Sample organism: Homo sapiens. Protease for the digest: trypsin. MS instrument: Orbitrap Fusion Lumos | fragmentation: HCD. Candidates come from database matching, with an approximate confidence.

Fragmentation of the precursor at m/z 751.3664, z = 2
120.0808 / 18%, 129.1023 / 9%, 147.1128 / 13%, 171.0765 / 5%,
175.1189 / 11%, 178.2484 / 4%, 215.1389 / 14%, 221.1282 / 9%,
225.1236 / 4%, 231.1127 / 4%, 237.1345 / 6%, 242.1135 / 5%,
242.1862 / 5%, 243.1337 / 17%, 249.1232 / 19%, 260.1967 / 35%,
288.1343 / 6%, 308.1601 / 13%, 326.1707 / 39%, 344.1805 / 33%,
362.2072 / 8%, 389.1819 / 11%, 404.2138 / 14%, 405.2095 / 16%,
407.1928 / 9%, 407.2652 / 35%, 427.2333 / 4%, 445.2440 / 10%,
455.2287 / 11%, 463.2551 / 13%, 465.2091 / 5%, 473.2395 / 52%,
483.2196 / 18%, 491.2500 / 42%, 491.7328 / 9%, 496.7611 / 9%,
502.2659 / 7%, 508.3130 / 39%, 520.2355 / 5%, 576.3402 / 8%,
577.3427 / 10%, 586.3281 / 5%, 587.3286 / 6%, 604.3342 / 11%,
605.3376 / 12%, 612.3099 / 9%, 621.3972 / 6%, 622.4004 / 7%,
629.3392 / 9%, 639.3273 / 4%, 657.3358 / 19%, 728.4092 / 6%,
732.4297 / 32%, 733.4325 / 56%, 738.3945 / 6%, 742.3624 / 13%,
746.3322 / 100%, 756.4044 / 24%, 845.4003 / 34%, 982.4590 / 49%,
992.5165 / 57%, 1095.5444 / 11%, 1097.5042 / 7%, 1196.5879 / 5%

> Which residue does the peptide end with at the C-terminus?
Arginine, i.e. R.

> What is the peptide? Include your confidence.
GTFTLHVPQ[Deamidated]DTER [98%]

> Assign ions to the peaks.
175.1189 y1
405.2095 y3
520.2355 y4
746.3322 y6
845.4003 y7
982.4590 y8
491.7328 y8^2
1095.5444 y9
1196.5879 y10
407.1928 b4
657.3358 b6
756.4044 b7
427.2333 b8^2
483.2196 y8-NH3^2
288.1343 b3-H2O
389.1819 b4-H2O
502.2659 b5-H2O
639.3273 b6-H2O
738.3945 b7-H2O
629.3392 a6
728.4092 a7
742.3624 prec-H2O^2
326.1707 VPQ[Deamidated] internal
362.2072 FTL internal
463.2551 TFTL internal
120.0808 immonium F

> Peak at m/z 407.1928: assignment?
m/z 407.1928 = b4; the first 4 residues (GTFT), charge 1+.

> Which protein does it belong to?
Cartilage intermediate layer protein 1 (CILP, O75339), residues 524 to 536.

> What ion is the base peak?
That peak, m/z 746.3322, is y6: the last 6 residues (PQDTER), charge 1+.